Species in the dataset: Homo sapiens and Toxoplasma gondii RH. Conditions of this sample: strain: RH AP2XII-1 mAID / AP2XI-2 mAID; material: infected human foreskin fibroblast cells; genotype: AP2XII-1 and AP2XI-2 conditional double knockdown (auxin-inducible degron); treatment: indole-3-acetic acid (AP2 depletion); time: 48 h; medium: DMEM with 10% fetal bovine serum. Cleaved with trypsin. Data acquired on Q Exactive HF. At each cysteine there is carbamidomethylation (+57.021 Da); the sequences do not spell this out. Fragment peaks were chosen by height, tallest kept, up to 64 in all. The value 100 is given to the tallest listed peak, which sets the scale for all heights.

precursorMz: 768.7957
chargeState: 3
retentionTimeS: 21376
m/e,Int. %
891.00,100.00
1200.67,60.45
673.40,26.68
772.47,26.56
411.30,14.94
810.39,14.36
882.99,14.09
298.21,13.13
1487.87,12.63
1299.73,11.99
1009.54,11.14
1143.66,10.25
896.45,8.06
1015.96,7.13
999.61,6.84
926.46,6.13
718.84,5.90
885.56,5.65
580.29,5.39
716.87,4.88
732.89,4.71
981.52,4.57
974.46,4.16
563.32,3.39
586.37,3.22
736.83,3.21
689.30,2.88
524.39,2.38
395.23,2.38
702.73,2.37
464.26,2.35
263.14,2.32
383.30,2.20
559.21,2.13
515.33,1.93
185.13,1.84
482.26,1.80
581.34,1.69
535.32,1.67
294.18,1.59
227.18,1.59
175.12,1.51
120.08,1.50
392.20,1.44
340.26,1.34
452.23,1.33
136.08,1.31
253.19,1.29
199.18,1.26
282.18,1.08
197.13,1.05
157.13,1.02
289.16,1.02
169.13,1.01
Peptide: AIILIPPVTSVGGSNLVSALLNR
Reliability: 99%
Lower-ranked matches: nothing close
Precursor error: +3.3 ppm; Explained intensity: 70%
Identified fragments: 175.12: y1, 289.16: y2, 515.33: y4, 586.37: y5, 673.40: y6, 772.47: y7, 885.56: y8, 999.61: y9, 1143.66: y11, 1200.67: y12, 1299.73: y13, 891.00: y18^2+, 185.13: b2, 298.21: b3, 411.30: b4, 524.39: b5, 563.32: y11-H2O^2+, 157.13: a2, 383.30: a4, 169.13: int PV-CO, 197.13: int PV, 199.18: int II-CO, 227.18: int II, 294.18: int PPV, 340.26: int IIL, 482.26: int PPVTS